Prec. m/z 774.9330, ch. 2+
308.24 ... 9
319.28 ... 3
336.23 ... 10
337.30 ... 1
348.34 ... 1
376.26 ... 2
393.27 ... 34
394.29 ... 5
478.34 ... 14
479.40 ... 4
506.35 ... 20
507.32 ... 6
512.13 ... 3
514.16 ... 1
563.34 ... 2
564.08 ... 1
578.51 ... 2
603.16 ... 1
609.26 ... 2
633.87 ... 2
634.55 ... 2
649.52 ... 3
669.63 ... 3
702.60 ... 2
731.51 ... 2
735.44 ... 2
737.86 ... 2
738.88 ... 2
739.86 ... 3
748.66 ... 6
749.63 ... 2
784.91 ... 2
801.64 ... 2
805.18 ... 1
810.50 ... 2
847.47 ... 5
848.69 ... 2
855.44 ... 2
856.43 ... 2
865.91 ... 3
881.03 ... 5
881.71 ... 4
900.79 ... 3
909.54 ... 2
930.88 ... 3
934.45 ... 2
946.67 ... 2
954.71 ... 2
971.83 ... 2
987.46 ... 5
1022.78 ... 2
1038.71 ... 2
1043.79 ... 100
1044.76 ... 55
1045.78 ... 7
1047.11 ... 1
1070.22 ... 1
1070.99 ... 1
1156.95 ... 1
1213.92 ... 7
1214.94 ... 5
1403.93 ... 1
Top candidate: (+57.02)-MFGIPVVVAVNAFK
Reliability: 0.65
Alternatives: M(+57.02)FGIPVVVAVNAFK (0.05)
Neutral mass: 1547.851 Da
Interpreted peaks, taking the likeliest candidate: y4 at 479.40; y5 at 578.51; y6 at 649.52; y7 at 748.66; y10 at 1043.79; y12 at 1213.92; b2 at 336.23; b3 at 393.27; b4 at 506.35; b6 at 702.60; b7 at 801.64; b2-17 at 319.28; b3-17 at 376.26; a2 at 308.24; a4 at 478.34; b3+i at 394.29; b4+i at 507.32; y7+i at 749.63; y10+i at 1044.76; y12+i at 1214.94

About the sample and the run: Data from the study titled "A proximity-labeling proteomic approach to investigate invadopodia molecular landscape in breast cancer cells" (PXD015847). The sample under study is from Homo sapiens. Experimental condition: strain: MDA-MB-231; material: cells; extract: avidin pulldown of biotinylated proteins. The protease used was trypsin. Measured on LTQ Orbitrap Velos. Fragment m/z values are accurate only to about 0.5.